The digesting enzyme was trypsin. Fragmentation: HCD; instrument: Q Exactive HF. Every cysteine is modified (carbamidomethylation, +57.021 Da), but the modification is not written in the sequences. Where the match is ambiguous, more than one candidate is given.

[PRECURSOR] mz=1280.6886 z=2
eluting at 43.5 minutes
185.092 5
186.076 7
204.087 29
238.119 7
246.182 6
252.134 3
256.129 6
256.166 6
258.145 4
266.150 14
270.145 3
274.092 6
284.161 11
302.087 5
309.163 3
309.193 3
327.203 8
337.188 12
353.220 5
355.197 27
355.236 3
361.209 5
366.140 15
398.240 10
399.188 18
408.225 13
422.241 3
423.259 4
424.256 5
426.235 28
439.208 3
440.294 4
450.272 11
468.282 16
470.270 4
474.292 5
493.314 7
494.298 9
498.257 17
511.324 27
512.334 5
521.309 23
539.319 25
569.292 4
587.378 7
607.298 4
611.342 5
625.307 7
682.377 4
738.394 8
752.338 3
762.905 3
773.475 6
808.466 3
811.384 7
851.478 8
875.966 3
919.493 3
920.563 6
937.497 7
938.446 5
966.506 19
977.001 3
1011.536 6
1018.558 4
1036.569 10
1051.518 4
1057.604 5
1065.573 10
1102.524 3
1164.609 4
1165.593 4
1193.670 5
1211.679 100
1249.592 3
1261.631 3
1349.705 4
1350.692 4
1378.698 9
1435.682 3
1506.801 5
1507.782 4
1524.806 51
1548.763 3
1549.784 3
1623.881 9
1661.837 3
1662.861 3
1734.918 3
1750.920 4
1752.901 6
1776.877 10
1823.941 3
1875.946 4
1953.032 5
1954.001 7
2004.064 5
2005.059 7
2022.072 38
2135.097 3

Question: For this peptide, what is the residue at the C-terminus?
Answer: Lysine, K.

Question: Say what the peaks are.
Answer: 246.182 y2 +VK | 361.209 y3 +D | 474.292 y4 +L | 587.378 y5 +L | 773.475 y7 +SV | 1057.604 y9 +HF | 1211.679 y11 +PG | 1524.806 y14 +PTD | 762.905 y14++ | 1623.881 y15 +V | 1752.901 y16 +Q[+0.9840] | 1823.941 y17 +A | 2022.072 y19 +PT | 1011.536 y19++ | 256.129 b3 +APS | 355.197 b4 +V | 426.235 b5 +A | 539.319 b6 +L | 808.466 b9 +PTA | 937.497 b10 +Q[+0.9840] | 1036.569 b11 +V | 1349.705 b14 +PTD | 1193.670 y11-H2O | 1506.801 y14-H2O | 1507.782 y14-NH3 | 1734.918 y16-H2O | 2004.064 y19-H2O | 238.119 b3-H2O | 337.188 b4-H2O | 408.225 b5-H2O | 521.309 b6-H2O | 919.493 b10-H2O | 1018.558 b11-H2O | 327.203 a4 | 398.240 a5 | 511.324 a6 | 185.092 PS internal | 252.134 PTA-H2O internal | 258.145 SVA internal | 266.150 PSV-H2O internal | 270.145 PTA internal | 284.161 PSV internal | 399.188 PTAQ[+0.9840] internal | 439.208 PGHF internal | 468.282 PSVAL internal | 498.257 PTAQ[+0.9840]V internal | 625.307 PGHFSV internal | 2005.059 y19-H2O isotope

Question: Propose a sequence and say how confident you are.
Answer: APSVALPTAQ[+0.9840]VPTDPGHFSVLLDVK (99%)

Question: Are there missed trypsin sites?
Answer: No, none.

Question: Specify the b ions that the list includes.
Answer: b3, b4, b5, b6, b9, b10, b11 and b14.

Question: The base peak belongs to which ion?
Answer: The peak at m/z 1211.679 is y11: the last 11 residues (PGHFSVLLDVK), charge 1+.